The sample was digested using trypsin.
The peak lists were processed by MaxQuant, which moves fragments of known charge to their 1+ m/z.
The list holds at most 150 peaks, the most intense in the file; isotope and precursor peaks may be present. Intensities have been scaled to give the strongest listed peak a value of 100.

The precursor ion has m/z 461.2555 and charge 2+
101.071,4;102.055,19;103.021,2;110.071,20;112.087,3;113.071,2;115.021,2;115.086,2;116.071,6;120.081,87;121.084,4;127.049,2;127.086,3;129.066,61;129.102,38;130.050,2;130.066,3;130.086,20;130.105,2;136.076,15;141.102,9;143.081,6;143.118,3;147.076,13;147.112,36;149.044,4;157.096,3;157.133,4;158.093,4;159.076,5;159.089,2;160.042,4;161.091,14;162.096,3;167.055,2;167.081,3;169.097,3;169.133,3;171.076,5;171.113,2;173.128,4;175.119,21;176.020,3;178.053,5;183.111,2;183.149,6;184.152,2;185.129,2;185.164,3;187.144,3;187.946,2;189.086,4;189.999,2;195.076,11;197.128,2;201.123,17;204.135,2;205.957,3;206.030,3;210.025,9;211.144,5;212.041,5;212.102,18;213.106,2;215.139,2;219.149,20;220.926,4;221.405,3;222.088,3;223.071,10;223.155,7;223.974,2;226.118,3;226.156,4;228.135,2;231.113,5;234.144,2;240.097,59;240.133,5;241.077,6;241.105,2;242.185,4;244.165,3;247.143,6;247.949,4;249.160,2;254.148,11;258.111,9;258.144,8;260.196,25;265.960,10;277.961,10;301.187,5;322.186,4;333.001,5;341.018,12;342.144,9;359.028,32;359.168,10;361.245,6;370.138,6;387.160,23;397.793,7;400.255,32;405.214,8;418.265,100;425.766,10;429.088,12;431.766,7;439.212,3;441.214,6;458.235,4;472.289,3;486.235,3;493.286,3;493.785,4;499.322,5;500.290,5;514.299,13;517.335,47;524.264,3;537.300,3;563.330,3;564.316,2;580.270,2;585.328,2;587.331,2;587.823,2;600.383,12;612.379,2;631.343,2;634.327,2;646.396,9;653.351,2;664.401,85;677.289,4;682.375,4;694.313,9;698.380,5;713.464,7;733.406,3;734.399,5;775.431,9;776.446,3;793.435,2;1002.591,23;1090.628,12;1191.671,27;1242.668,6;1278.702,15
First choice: EQFVGTIK
How sure: confident
PTMs: none
Mass error: -0.3 ppm
Backbone bonds with an ion: 6 of 7
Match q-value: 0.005
Residues whose order the peaks leave open: E1-Q2
Peaks accounted for: 147.112 y1, 260.196 y2, 361.245 y3, 418.265 y4, 517.335 y5, 664.401 y6, 258.111 b2, 129.102 y1-H2O, 130.086 y1-NH3, 242.185 y2-H2O, 400.255 y4-H2O, 201.123 y4-NH3^2, 499.322 y5-H2O, 646.396 y6-H2O, 775.431 y7-NH3, 240.097 b2-H2O, 486.235 b4-H2O, 102.055 a1, 157.096 internal-VG, 159.076 internal-GT, 187.144 internal-TI-CO, 197.128 internal-TI-H2O, 215.139 internal-TI, 219.149 internal-FV-CO, 240.133 internal-VGT-H2O, 247.143 internal-FV, 258.144 internal-VGT, 405.214 internal-FVGT, 101.071 imm Q, 120.081 imm F, 121.084 imm F M+1